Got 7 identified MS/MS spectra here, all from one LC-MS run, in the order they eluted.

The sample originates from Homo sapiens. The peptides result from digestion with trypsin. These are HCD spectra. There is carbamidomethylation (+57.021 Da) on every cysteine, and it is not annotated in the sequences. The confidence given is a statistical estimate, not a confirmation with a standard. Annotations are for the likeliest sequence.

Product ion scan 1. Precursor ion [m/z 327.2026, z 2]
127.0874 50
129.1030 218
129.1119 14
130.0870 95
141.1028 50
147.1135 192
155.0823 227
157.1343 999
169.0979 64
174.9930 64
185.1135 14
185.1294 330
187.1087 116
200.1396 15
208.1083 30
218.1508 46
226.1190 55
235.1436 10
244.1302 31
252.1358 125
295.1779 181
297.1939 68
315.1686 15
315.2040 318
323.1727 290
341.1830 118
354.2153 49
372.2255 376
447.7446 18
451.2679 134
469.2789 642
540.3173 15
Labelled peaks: 147.1135: y1; 218.1508: y2; 315.2040: y3; 372.2255: y4; 469.2789: y5; 235.1436: y5(2+); 540.3173: y6; 185.1294: b2; 129.1030: y1-18; 130.0870: y1-17; 200.1396: y2-18; 297.1939: y3-18; 354.2153: y4-18; 157.1343: a2; 127.0874: int PG-28; 141.1028: int AP-28; 155.0823: int PG; 169.0979: int AP; 226.1190: int APG; 252.1358: int PGP; 323.1727: int APGP
Candidate sequences:
- LAPGPAK: 0.99
Error: -0.2 ppm

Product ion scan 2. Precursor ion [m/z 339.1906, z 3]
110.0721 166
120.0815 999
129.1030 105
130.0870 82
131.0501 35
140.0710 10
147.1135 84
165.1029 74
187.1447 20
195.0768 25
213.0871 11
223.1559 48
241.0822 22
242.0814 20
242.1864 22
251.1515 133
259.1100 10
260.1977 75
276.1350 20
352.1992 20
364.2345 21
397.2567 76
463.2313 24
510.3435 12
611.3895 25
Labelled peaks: 147.1135: y1; 260.1977: y2; 397.2567: y3; 510.3435: y4; 611.3895: y5; 276.1350: b2; 129.1030: y1-18; 130.0870: y1-17; 242.1864: y2-18; 259.1100: b2-17; 223.1559: int LH-28; 251.1515: int LH; 352.1992: int TLH; 364.2345: int LHL; 110.0721: imm H; 120.0815: imm F
Candidate sequences:
- FQETLHLK: 0.99
Error: +0.1 ppm

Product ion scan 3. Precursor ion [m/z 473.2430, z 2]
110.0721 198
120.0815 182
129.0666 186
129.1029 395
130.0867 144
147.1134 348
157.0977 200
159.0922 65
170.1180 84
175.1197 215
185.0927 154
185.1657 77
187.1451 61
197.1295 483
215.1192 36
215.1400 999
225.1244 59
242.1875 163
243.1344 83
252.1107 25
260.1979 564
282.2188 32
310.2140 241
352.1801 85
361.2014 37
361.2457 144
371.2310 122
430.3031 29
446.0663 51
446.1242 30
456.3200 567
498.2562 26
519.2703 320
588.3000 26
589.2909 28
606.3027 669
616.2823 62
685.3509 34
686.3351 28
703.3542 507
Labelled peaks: 175.1197: y1; 361.2014: y2; 519.2703: y4; 606.3027: y5; 703.3542: y6; 352.1801: y6(2+); 243.1344: b2; 685.3509: y6-18; 686.3351: y6-17; 225.1244: b2-18; 215.1400: a2; 157.0977: int PS-28; 185.0927: int PS; 159.0922: imm W
Candidate sequences:
- EIPSGTWR: 0.99
Error: -0.1 ppm

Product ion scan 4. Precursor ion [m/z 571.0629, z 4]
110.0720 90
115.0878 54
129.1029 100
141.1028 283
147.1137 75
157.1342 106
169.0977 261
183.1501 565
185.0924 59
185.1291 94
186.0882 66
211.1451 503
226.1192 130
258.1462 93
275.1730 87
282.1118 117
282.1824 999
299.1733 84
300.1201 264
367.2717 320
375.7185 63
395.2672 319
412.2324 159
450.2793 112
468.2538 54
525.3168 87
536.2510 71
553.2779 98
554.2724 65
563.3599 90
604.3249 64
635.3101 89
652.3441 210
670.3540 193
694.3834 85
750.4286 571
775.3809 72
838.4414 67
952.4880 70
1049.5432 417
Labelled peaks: 147.1137: y1; 275.1730: y2; 412.2324: y3; 525.3168: y4; 750.4286: y6; 375.7185: y6(2+); 952.4880: y8; 1049.5432: y9; 299.1733: b3; 670.3540: b7; 838.4414: b9; 129.1029: y1-18; 258.1462: y2-17; 553.2779: b6-18; 652.3441: b7-18; 282.1118: int PSD-18; 282.1824: int APL; 300.1201: int PSD; 395.2672: int PLAL; 563.3599: int PAPLAL; 604.3249: int PQLHQ; 110.0720: imm H
Candidate sequences:
- LGQQGSVPAPLALPSDPQLHQK: 0.90
Error: -0.1 ppm

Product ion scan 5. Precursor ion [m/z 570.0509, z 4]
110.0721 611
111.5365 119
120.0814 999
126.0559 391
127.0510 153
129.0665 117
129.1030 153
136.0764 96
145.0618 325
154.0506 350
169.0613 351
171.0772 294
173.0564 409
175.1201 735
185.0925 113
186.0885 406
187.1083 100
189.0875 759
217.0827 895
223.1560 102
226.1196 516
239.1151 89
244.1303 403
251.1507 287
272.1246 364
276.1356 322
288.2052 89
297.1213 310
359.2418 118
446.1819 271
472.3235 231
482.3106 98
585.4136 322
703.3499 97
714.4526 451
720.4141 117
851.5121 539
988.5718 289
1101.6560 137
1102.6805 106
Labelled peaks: 175.1201: y1; 288.2052: y2; 359.2418: y3; 472.3235: y4; 585.4136: y5; 714.4526: y6; 851.5121: y7; 988.5718: y8; 1101.6560: y9; 173.0564: b2; 272.1246: b3; 720.4141: y12-17(2+); 145.0618: a2; 244.1303: a3; 186.0885: int GQ; 187.1083: int VS; 189.0875: int SE-28; 217.0827: int SE; 223.1560: int LH-28; 251.1507: int LH; 276.1356: int QF; 110.0721: imm H; 120.0814: imm F
Candidate sequences:
- DGVSEGQFQQVLHHELLAIR as its M+1 isotope: 0.90

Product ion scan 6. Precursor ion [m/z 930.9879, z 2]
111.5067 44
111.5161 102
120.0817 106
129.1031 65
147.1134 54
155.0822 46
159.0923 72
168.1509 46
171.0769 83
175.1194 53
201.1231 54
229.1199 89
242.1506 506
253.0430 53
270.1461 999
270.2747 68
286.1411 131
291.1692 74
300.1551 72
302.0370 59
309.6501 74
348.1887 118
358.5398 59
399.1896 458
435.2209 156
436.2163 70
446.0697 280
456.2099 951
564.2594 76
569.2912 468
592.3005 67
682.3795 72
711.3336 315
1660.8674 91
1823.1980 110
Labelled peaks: 147.1134: y1; 291.1692: y3; 348.1887: y4; 435.2209: y5; 564.2594: y6; 711.3336: y7; 171.0769: b2; 270.1461: b3; 399.1896: b4; 456.2099: b5; 569.2912: b6; 682.3795: b7; 129.1031: y1-18; 242.1506: a3; 201.1231: int VE-28; 229.1199: int VE; 286.1411: int VEG; 300.1551: int AVE; 120.0817: imm F
Candidate sequences:
- [+42.0106]-GAVEGILIQQVFESGGSK: 0.99
Error: -0.9 ppm

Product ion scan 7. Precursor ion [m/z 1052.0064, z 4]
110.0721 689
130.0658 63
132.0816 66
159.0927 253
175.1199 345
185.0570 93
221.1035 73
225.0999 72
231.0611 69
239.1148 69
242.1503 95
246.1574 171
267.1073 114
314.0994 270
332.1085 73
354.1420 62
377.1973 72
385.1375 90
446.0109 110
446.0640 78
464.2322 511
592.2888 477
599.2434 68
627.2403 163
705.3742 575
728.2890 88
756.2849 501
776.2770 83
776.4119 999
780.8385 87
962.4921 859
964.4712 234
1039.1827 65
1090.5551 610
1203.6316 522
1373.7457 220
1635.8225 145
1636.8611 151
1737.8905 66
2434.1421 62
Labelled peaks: 175.1199: y1; 246.1574: y2; 377.1973: y3; 464.2322: y4; 592.2888: y5; 705.3742: y6; 776.4119: y7; 962.4921: y8; 1090.5551: y9; 1203.6316: y10; 1373.7457: y12; 1635.8225: y14; 231.0611: b2; 332.1085: b3; 627.2403: b6; 756.2849: b7; 780.8385: b14(2+); 314.0994: b3-18; 385.1375: b4-18; 599.2434: a6; 728.2890: a7; 221.1035: int HT-18; 225.0999: int SH; 239.1148: int HT; 242.1503: int LQ; 354.1420: int SHE; 110.0721: imm H; 159.0927: imm W
Candidate sequences:
- DDTASHEPALHRDDLESLLSEHTFDGILQWAIQSMAR: 0.90
Error: +1.1 ppm